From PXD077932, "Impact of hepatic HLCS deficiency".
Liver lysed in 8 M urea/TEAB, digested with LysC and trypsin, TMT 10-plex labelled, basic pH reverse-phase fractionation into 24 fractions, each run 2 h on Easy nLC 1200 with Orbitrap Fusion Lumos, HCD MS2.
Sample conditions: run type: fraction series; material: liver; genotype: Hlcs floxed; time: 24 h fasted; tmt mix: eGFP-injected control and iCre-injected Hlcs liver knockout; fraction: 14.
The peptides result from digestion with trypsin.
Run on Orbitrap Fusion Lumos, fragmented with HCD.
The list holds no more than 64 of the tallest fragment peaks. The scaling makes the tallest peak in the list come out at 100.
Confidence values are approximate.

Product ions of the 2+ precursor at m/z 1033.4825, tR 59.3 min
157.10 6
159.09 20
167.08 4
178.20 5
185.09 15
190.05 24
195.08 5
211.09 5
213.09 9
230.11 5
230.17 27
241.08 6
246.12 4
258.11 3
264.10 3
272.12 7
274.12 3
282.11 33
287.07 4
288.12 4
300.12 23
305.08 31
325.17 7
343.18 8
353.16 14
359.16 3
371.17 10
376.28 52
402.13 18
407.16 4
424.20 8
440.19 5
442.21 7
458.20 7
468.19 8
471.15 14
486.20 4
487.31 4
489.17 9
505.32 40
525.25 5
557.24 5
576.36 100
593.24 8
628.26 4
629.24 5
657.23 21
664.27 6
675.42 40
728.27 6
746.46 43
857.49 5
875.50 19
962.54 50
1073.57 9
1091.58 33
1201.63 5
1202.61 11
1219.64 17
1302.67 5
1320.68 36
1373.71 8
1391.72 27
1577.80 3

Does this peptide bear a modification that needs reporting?
Yes. Reportable: acetylation on the N-terminus, oxidation on M1 and a TMT 6/10/11-plex tag on K16.

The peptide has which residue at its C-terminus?
Lysine, symbol K.

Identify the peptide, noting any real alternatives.
(+42.01)-M(+15.99)DPSWATQESEAVAEK(+229.16) - 0.99

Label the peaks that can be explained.
y1 376.28 | y2 505.32 | y3 576.36 | y4 675.42 | y5 746.46 | y6 875.50 | y7 962.54 | y8 1091.58 | y9 1219.64 | y10 1320.68 | y11 1391.72 | y12 1577.80 | b1 190.05 | b2 305.08 | b3 402.13 | b4 489.17 | y2-18 487.31 | y6-18 857.49 | y8-18 1073.57 | y9-18 1201.63 | y9-17 1202.61 | y10-18 1302.67 | y11-18 1373.71 | b2-64 241.08 | b2-18 287.07 | b4-18 471.15 | b5-18 657.23 | b6-18 728.27 | PS-28 internal 157.10 | PS-18 internal 167.08 | PS internal 185.09 | DP internal 213.09 | TQ internal 230.11 | SW-28 internal 246.12 | QE internal 258.11 | SW internal 274.12 | DPS-18 internal 282.11 | SEA internal 288.12 | DPS internal 300.12 | PSW-18 internal 353.16 | TQE internal 359.16 | PSW internal 371.17 | PSWA internal 442.21 | DPSW internal 486.20 | imm(W) 159.09 | intact tag 230.17

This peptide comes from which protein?
StAR-related lipid transfer protein 5 (Stard5, Q9EPQ7), residues 1 to 16.

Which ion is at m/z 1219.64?
The peak at m/z 1219.64 is assigned to y9, which represents the last 9 residues (QESEAVAEK), charge 1+.

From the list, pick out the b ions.
b1, b2, b3 and b4.